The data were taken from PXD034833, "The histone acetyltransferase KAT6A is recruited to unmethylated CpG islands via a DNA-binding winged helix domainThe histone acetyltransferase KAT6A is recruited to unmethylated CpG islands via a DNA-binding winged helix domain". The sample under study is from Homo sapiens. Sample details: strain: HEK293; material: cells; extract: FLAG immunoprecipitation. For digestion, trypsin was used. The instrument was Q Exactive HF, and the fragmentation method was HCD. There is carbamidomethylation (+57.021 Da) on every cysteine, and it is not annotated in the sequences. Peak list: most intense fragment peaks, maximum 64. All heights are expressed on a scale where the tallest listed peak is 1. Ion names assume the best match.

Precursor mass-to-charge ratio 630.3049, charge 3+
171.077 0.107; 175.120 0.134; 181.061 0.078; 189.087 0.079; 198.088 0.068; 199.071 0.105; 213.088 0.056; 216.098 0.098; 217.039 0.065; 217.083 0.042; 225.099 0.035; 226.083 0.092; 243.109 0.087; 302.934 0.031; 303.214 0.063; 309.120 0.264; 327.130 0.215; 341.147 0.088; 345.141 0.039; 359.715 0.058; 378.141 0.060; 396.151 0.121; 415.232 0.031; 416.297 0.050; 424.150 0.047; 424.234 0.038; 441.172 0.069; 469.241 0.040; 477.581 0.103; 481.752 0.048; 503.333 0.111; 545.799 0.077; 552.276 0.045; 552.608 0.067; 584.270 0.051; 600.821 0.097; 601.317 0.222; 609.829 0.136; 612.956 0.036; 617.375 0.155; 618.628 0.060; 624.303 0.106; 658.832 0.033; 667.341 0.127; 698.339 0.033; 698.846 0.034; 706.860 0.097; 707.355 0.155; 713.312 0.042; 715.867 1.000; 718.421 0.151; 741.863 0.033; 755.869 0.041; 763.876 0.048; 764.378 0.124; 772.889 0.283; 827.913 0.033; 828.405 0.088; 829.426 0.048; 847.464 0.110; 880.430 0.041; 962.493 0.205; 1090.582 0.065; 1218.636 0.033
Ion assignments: 175.120 y1, 303.214 y2, 416.297 y3, 503.333 y4, 617.375 y5, 718.421 y6, 359.715 y6^2+, 847.464 y7, 424.234 y7^2+, 962.493 y8, 481.752 y8^2+, 1090.582 y9, 545.799 y9^2+, 1218.636 y10, 609.829 y10^2+, 667.341 y11^2+, 715.867 y12^2+, 772.889 y13^2+, 880.430 y15^2+, 217.083 b2, 345.141 b3, 415.232 y7-H2O^2+, 600.821 y10-H2O^2+, 601.317 y10-NH3^2+, 658.832 y11-NH3^2+, 706.860 y12-H2O^2+, 707.355 y12-NH3^2+, 763.876 y13-H2O^2+, 764.378 y13-NH3^2+, 827.913 y14-H2O^2+, 828.405 y14-NH3^2+, 199.071 b2-H2O, 327.130 b3-H2O, 441.172 b4-H2O, 189.087 a2, 624.303 precursor-H2O^3+, 198.088 internal-SQ-H2O, 213.088 internal-PD, 216.098 internal-SQ, 243.109 internal-QN, 341.147 internal-PDQ, 469.241 internal-PDQK, 584.270 internal-PDQKD, 713.312 internal-PDQKDE
Candidate peptides:
1) ESQNPDQKDETNSIKR	very strong, 99%
Calculated monoisotopic mass: 1887.8922 Da
Precursor error: +0.3 ppm
Share of listed intensity explained: 78%
Bonds covered: 15 of 15
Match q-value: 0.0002
From protein: MAX gene-associated protein (MGA, Q8IWI9)
Position in protein: 1971-1986
Species: Homo sapiens
Precursor neutral mass: 1887.893 Da